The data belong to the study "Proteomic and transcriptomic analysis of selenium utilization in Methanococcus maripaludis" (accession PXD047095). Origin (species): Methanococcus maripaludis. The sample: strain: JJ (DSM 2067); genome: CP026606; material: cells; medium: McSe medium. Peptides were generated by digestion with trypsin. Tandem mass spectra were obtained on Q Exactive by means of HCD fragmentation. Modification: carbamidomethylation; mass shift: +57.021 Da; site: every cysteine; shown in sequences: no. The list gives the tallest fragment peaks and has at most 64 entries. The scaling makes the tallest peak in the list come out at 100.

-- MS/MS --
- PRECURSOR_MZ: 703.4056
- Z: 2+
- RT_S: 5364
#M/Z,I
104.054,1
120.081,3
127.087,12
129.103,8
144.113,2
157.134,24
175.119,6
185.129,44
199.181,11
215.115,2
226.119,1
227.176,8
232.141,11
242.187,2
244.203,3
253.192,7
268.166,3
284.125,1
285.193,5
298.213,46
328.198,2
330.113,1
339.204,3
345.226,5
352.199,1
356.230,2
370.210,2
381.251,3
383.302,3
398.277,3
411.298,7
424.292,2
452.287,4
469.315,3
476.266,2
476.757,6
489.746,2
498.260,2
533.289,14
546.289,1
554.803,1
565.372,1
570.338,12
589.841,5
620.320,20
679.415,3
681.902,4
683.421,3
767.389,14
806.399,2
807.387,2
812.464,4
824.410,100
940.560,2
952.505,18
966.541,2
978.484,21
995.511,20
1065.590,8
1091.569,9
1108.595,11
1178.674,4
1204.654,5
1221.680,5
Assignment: AILLK(carb)GFSGMIGR [90%]
Formula: C63H108N18O16S | Share of listed intensity explained: 76% | Bond coverage: 11 of 12 | Residues whose order the peaks leave open: A1-I2
Annotation: 175.12 -> y1, 232.14 -> y2, 345.23 -> y3, 476.27 -> y4, 533.29 -> y5, 620.32 -> y6, 767.39 -> y7, 824.41 -> y8, 995.51 -> y9, 498.26 -> y9(2+), 1108.60 -> y10, 554.80 -> y10(2+), 1221.68 -> y11, 185.13 -> b2, 298.21 -> b3, 411.30 -> b4, 215.12 -> y2-17, 328.20 -> y3-17, 806.40 -> y8-18, 807.39 -> y8-17, 978.48 -> y9-17, 489.75 -> y9-17(2+), 1091.57 -> y10-17, 546.29 -> y10-17(2+), 1204.65 -> y11-17, 565.37 -> b5-17, 157.13 -> a2, 383.30 -> a4, 199.18 -> int. IL-28, 227.18 -> int. IL, 285.19 -> int. LK(carb), 398.28 -> int. LLK(carb), 104.05 -> immonium M, 120.08 -> immonium F